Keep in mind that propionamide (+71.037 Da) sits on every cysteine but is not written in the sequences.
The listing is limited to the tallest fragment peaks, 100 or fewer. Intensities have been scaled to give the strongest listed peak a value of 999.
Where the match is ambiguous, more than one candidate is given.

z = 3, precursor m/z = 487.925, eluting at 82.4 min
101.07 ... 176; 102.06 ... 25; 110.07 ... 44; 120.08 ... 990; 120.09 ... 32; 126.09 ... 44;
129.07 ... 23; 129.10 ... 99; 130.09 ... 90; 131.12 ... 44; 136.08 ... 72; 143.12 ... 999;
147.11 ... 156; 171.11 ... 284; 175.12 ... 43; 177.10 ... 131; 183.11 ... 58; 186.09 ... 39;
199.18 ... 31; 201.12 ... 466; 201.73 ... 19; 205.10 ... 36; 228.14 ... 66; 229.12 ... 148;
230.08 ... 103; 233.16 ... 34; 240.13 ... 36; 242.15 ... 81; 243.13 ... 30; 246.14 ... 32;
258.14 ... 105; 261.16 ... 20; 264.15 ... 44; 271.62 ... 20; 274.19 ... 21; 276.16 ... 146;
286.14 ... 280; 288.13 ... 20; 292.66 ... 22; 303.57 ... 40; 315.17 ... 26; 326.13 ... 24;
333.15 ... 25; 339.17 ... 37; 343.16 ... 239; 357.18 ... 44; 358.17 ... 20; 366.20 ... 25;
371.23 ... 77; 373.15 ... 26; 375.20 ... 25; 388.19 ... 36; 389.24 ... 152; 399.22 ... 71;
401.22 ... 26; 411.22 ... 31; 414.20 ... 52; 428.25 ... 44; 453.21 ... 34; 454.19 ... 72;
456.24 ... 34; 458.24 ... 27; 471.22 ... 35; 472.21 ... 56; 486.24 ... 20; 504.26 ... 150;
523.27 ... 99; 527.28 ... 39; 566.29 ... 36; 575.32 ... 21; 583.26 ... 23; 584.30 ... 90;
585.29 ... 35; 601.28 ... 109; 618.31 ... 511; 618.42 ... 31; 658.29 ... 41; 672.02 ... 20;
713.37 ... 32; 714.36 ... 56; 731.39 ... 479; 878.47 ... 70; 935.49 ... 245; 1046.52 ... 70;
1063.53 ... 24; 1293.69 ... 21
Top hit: GLDLQGFLNDLEK
Assignment confidence: secure
Lower-ranked matches: none close
Theoretical neutral mass: 1460.7511 Da
Explained intensity: 84%
Bond coverage: 11 of 12
Source protein: Aspartate aminotransferase, cytoplasmic (GOT1, P33097)
Protein's organism: Bos taurus
Precursor neutral mass: 1460.753 Da
Labelled peaks:
147.11 → y1 +K
276.16 → y2 +E
389.24 → y3 +L
504.26 → y4 +D
618.31 → y5 +N
731.39 → y6 +L
366.20 → y6^2
878.47 → y7 +F
935.49 → y8 +G
1063.53 → y9 +Q
171.11 → b2 +GL
286.14 → b3 +D
399.22 → b4 +L
527.28 → b5 +Q
584.30 → b6 +G
129.10 → y1-18
130.09 → y1-17
371.23 → y3-18
601.28 → y5-17
714.36 → y6-17
1046.52 → y9-17
523.27 → y9-18^2
566.29 → b6-18
713.37 → b7-18
143.12 → a2
258.14 → a3
177.10 → int GF-28
186.09 → int QG
201.12 → int LD-28
205.10 → int GF
228.14 → int LN
229.12 → int LD
230.08 → int ND
242.15 → int LQ
243.13 → int LE
333.15 → int QGF
343.16 → int LND
357.18 → int DLQ
375.20 → int FLN
414.20 → int DLQG
456.24 → int LNDL
472.21 → int NDLE
101.07 → imm Q
102.06 → imm E
120.08 → imm F

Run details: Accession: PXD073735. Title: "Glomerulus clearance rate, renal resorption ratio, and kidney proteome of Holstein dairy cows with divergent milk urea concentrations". The sample was prepared from Bos taurus. The sample: strain: German Holstein; material: kidney cortex and medulla; medium: total mixed ration, 15% crude protein. Digest: trypsin. Instrument for these spectra: Q Exactive HF.